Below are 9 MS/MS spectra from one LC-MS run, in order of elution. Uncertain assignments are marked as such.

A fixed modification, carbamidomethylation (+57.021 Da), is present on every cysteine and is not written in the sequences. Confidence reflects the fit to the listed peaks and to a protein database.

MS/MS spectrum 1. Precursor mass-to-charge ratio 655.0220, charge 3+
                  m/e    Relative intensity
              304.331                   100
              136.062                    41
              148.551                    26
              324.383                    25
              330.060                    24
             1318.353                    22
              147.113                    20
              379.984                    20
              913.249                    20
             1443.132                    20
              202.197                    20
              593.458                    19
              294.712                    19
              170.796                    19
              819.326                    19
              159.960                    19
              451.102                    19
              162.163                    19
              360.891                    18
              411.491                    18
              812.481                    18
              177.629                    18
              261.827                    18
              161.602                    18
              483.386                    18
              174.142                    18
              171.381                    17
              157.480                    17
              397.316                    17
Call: unidentified
Observed mass: 1962.044 Da

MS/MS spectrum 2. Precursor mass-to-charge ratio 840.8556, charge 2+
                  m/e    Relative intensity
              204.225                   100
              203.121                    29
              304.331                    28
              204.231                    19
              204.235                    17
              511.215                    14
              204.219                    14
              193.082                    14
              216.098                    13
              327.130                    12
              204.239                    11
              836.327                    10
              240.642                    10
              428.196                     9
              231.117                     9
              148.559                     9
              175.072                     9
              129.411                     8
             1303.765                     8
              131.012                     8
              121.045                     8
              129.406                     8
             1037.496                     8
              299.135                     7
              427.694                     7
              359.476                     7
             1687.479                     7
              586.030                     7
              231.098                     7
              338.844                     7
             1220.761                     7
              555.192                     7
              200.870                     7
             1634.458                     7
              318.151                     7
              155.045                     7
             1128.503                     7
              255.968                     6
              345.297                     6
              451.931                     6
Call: MVSQTNPSPNDSTESS (confidence 85%)
Modifications: none; Explained intensity: 18%; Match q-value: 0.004; Observed mass: 1679.697 Da; Residues whose order the peaks leave open: M1-V2, Q4-S8, P9-E14
Peak labels:
203.121,a2
193.082,y2
836.327,y8
428.196,b4-H2O
231.117,b2
175.072,y2-H2O
318.151,b3

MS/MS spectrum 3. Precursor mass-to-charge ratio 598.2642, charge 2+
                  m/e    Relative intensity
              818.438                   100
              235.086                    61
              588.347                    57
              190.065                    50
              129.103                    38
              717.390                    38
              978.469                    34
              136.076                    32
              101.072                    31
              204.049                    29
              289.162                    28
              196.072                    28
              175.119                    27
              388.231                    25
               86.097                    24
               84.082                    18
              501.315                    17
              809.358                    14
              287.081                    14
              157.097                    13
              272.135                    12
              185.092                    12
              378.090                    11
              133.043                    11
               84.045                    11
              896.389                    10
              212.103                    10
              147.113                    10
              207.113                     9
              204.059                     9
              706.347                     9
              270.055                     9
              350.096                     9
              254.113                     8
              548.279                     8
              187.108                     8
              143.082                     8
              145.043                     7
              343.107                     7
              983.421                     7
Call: not identified
Observed mass: 1194.514 Da

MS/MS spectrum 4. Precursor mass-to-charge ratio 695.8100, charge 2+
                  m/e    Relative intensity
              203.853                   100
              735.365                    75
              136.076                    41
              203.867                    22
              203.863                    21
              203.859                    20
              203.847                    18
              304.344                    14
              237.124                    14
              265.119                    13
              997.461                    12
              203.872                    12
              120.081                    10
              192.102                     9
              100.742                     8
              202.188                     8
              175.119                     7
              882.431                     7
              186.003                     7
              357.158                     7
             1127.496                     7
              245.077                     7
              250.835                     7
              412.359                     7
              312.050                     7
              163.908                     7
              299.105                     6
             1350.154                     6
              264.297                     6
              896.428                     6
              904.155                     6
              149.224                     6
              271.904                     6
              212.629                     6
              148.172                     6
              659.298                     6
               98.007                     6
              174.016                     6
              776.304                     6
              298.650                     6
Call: YTEDFPTSSSTR (confidence 90%)
Modifications: none; Explained intensity: 32%; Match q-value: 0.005; Observed mass: 1389.605 Da; Residues whose order the peaks leave open: Y1-T2, P6-T11
Peak labels:
735.365,y7
136.076,immonium Y
237.124,a2
265.119,b2
997.461,y9
120.081,immonium F
175.119,y1
882.431,y8

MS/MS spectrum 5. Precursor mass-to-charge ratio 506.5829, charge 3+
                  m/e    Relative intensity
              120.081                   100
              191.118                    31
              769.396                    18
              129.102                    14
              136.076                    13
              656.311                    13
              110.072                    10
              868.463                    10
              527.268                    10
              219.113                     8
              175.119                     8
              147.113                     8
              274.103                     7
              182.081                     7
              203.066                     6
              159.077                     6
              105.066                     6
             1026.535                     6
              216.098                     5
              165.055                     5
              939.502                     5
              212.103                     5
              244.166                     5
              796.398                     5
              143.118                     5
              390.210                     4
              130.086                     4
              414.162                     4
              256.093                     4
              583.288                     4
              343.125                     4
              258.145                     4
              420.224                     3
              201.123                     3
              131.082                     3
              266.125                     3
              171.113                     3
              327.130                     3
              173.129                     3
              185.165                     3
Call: no peptide assigned
Observed mass: 1516.727 Da

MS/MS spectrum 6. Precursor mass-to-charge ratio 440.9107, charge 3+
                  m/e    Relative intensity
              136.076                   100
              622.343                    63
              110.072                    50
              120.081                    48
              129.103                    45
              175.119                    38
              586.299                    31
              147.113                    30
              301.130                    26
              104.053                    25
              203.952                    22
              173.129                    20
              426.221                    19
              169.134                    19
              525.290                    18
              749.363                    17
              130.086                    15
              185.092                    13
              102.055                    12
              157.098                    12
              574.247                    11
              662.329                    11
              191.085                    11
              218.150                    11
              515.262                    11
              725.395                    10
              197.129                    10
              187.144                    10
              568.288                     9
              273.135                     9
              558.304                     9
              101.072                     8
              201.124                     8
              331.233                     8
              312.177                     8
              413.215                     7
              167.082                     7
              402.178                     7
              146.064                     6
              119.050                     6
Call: HYTIAIPVNHR (confidence 99%)
Modifications: none; Explained intensity: 53%; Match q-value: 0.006; Observed mass: 1319.710 Da; Residues whose order the peaks leave open: H1-Y2
Peak labels:
136.076,immonium Y
622.343,y5
110.072,immonium H
175.119,y1
586.299,b5
301.130,b2
426.221,y3
169.134,int(PV-CO)
525.290,y4
515.262,b4
197.129,int(PV)
568.288,b5-H2O
273.135,a2
558.304,a5
312.177,y2
402.178,b3

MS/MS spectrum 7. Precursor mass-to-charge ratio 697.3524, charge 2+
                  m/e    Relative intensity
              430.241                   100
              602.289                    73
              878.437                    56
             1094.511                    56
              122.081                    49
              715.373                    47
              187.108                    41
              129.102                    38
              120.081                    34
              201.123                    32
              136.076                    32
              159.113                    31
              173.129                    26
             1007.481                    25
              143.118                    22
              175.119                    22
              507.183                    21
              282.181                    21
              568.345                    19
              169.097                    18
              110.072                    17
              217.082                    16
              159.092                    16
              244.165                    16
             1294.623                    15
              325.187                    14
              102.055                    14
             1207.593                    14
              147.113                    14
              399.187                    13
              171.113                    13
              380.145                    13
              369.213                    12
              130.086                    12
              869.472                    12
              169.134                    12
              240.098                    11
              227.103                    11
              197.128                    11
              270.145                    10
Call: VSISSEKESNWK (confidence 85%)
Modifications: none; Explained intensity: 32%; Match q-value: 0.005; Observed mass: 1392.690 Da; Residues whose order the peaks leave open: S5-W11
Peak labels:
1094.511,y9
187.108,b2
129.102,y1-H2O
159.113,a2
1007.481,y8
282.181,b3-H2O
169.097,b2-H2O
159.092,immonium W
1294.623,y11
102.055,immonium E
1207.593,y10
147.113,y1
369.213,b4-H2O
130.086,y1-NH3

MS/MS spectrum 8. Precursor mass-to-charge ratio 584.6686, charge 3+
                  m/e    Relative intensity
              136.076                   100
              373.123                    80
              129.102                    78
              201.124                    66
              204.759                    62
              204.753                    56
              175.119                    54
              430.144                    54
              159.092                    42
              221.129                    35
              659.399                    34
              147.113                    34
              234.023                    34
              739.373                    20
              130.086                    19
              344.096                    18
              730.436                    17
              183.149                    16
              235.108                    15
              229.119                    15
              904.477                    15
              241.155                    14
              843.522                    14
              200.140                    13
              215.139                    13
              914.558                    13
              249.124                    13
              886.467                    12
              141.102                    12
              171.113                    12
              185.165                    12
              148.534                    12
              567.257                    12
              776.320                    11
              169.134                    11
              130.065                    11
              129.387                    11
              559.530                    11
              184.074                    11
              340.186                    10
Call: HNTTTALVALAWGIKR (confidence 90%)
Modifications: none; Explained intensity: 19%; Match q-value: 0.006; Observed mass: 1750.984 Da; Residues whose order the peaks leave open: H1-L7, W12-K15
Peak labels:
175.119,y1
159.092,immonium W
659.399,y5
739.373,b7
730.436,y6
843.522,y7
200.140,y3-NH3^2
914.558,y8

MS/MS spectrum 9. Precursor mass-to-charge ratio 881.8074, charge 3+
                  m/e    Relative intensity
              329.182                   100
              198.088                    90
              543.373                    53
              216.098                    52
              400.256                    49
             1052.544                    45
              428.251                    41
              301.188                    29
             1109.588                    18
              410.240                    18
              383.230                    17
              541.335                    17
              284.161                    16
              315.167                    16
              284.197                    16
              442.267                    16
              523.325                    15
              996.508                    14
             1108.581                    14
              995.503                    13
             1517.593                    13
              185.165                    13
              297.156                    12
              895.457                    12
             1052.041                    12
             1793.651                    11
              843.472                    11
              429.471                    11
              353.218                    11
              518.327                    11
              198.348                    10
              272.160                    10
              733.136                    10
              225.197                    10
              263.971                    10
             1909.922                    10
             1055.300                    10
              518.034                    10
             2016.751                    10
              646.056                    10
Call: GSALVILAEGAEEMEAVITTDVLRR (confidence 90%)
Modifications: none; Explained intensity: 64%; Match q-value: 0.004; Observed mass: 2642.400 Da; Residues whose order the peaks leave open: G1-A3, A8-E9, G10-D21, V22-R25
Peak labels:
329.182,b4
198.088,b3-H2O
543.373,y4
216.098,b3
400.256,a5
428.251,b5
301.188,a4
410.240,b5-H2O
541.335,b6
284.197,int(ALV)
523.325,b6-H2O
1108.581,y20^2
995.503,y18^2
895.457,y16^2
1052.041,y19^2
843.472,y7-NH3
272.160,int(SAL)

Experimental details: Proteins were proteolysed with trypsin. Mass spectrometer: Q Exactive.